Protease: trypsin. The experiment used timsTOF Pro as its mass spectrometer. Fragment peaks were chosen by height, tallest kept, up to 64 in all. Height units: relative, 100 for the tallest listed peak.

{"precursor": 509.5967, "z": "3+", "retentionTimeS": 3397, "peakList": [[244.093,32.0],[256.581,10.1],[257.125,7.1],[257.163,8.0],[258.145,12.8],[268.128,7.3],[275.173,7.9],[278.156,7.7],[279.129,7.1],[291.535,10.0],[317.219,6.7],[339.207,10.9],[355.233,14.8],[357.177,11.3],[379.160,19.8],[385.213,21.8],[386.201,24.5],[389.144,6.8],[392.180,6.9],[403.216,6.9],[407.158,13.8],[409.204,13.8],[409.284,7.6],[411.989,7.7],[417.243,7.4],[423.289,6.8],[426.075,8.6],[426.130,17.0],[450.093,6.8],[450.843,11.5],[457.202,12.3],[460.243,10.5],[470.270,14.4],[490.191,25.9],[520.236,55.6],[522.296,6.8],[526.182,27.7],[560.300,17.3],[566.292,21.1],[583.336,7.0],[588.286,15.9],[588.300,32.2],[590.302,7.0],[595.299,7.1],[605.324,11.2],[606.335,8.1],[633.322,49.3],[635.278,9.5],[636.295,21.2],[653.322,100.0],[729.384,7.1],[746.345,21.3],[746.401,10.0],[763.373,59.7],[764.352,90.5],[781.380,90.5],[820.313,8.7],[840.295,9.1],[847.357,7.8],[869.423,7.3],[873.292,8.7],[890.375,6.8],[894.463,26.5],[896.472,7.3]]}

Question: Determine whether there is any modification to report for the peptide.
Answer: None.

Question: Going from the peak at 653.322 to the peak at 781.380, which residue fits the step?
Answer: The interval measures 128.058 and matches glutamine (Q), residue mass 128.059.

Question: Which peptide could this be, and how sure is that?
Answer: LYDQLLQSYQQK (confidence 0.99)

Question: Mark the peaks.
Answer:
ion	m/z
y2	275.173
y4	566.292
y5	653.322
y6	781.380
y7	894.463
b3	392.180
b4	520.236
b5	633.322
b6	746.401
y2-NH3	258.145
y3-NH3	386.201
y5-NH3	636.295
y6-H2O	763.373
y6-NH3	764.352
b6-NH3	729.384
a5	605.324
int. DQ	244.093
int. QQ	257.125
int. QLL	355.233
int. DQL	357.177
int. QSY	379.160

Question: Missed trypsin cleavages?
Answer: None.